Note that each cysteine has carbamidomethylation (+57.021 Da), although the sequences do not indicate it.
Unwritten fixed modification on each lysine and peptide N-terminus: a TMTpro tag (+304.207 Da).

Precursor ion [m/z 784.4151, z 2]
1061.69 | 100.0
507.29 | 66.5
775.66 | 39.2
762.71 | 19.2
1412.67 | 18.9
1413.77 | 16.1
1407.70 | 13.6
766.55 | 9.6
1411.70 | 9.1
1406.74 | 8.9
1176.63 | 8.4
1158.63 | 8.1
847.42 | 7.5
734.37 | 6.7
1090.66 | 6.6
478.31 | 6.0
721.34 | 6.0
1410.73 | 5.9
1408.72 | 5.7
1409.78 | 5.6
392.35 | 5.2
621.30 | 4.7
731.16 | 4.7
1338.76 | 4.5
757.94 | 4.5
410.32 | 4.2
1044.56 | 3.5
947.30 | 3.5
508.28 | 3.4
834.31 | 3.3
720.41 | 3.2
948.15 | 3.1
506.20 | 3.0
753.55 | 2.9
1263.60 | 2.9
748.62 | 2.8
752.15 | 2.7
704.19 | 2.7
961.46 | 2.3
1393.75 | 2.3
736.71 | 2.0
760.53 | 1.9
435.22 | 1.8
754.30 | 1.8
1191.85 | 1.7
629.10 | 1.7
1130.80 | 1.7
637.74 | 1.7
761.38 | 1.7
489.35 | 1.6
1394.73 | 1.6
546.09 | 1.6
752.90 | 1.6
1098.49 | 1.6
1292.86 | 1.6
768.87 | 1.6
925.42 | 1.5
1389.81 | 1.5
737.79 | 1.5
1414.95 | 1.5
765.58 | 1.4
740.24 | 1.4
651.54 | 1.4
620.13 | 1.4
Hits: {"SN[Deamidated]NIINETTTR": 0.98}
Mods: deamidation on N2 | Formula: C58[13C]7H111N17[15N]2O25 | Monoisotopic mass: 1566.8174 Da | Share of listed intensity explained: 59% | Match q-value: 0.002 | Measured neutral mass: 1566.816 Da
Fragment assignments: 478.31 y4; 721.34 y6; 834.31 y7; 1061.69 y9; 1176.63 y10; 392.35 b1; 507.29 b2; 621.30 b3; 734.37 b4; 847.42 b5; 961.46 b6; 1090.66 b7; 1393.75 b10; 1044.56 y9-NH3; 1158.63 y10-H2O; 775.66 p-H2O++; 508.28 b2 iso1; 1394.73 b10 iso1

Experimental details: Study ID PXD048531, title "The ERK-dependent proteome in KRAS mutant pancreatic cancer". This sample is of Homo sapiens origin. The sample: material: cultured cells; health: pancreatic ductal adenocarcinoma (KRAS mutant); extract: total peptides (global proteome); multiplexed conditions: SCH772984 1 uM vs vehicle (DMSO), 1 h and 24 h; fraction: 8. The peptides result from digestion with trypsin. Acquisition details: instrument Orbitrap Fusion Lumos, fragmentation CID. Low-resolution MS/MS; allow 0.5 m/z on fragment masses.